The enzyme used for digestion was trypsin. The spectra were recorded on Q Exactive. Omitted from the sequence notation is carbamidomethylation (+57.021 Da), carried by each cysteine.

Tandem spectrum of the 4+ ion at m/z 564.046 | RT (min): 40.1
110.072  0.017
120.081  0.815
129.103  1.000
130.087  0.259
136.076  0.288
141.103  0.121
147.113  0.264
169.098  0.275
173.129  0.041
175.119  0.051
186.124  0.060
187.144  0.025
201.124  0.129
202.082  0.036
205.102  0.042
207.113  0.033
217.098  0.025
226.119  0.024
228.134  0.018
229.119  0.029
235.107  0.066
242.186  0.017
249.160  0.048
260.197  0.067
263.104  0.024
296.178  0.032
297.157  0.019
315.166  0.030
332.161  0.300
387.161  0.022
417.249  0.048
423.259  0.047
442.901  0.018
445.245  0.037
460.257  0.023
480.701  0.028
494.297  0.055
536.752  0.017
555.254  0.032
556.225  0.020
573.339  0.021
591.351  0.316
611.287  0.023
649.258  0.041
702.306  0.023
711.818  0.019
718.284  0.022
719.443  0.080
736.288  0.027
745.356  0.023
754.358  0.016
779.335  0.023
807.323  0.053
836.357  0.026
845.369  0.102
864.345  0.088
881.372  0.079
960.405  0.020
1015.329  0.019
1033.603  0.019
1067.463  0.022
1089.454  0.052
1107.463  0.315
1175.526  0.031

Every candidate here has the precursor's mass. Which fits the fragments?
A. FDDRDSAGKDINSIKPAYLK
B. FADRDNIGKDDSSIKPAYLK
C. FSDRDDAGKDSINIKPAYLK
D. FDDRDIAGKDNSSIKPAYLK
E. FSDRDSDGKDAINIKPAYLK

Answer: A

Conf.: high, 99%
Peak identities:
| m/z | ion |
|---|---|
| 120.081 | imm(F) |
| 129.103 | y1-H2O |
| 130.087 | y1-NH3 |
| 136.076 | imm(Y) |
| 141.103 | internal PA-CO |
| 147.113 | y1 |
| 169.098 | internal PA |
| 173.129 | internal SI-CO |
| 186.124 | internal GK |
| 201.124 | internal SI |
| 202.082 | internal NS |
| 228.134 | internal IN |
| 229.119 | internal DI |
| 235.107 | a2 |
| 242.186 | y2-H2O |
| 260.197 | y2 |
| 263.104 | b2 |
| 296.178 | y5^2 |
| 297.157 | internal INS-H2O |
| 315.166 | internal INS |
| 332.161 | internal PAY |
| 387.161 | internal DDR |
| 423.259 | y3 |
| 445.245 | internal PAYL |
| 460.257 | internal KPAY |
| 494.297 | y4 |
| 591.351 | y5 |
| 649.258 | b5 |
| 702.306 | b13-H2O^2 |
| 718.284 | b6-H2O |
| 719.443 | y6 |
| 736.288 | b6 |
| 779.335 | a7 |
| 807.323 | b7 |
| 836.357 | a8 |
| 864.345 | b8 |
| 1033.603 | y9 |
| 1089.454 | b10-H2O |
| 1107.463 | b10 |